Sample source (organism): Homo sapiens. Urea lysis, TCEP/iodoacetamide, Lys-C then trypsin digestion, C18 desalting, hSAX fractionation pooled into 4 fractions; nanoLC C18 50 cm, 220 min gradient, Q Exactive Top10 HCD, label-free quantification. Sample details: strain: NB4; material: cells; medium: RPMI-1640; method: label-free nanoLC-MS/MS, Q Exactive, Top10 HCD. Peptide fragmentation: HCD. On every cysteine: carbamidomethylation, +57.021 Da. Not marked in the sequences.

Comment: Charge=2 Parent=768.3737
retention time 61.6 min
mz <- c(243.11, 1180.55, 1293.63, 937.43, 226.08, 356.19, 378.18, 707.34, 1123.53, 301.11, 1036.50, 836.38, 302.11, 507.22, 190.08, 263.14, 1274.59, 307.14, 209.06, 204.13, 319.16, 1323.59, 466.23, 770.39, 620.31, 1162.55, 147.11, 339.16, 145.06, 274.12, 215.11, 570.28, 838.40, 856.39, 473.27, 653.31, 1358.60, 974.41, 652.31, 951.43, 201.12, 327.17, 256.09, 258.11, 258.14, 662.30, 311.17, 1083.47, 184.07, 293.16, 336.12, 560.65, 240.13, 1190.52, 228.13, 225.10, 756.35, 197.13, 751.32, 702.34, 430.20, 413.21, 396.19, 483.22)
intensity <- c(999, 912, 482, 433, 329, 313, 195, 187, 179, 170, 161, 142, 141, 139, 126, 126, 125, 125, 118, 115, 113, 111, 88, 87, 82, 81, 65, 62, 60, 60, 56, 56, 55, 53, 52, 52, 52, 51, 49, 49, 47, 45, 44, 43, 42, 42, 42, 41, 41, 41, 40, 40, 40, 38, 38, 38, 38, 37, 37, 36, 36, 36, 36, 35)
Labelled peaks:
147.11: y1 +K
307.14: y2 +C
378.18: y3 +A
507.22: y4 +Q(+0.98)
620.31: y5 +L
707.34: y6 +S
836.38: y7 +E
937.43: y8 +T
1036.50: y9 +V
1123.53: y10 +S
1180.55: y11 +G
1293.63: y12 +I
243.11: b2 +NQ
356.19: b3 +I
413.21: b4 +G
1162.55: y11-H2O
702.34: y13-H2O^2
225.10: b2-H2O
226.08: b2-NH3
339.16: b3-NH3
396.19: b4-NH3
483.22: b5-NH3
215.11: a2
145.06: internal GS
201.12: internal VT
240.13: internal IGS-H2O
258.14: internal IGS
Rank 1: NQIGSVTESLQ(+0.98)ACK
Conf.: weak, 50%
Alternatives: NQIGSVTESIQ(+0.98)ACK [weak, 50%]
The I/L forms fit the peaks equally well.
Observed mass: 1534.733 Da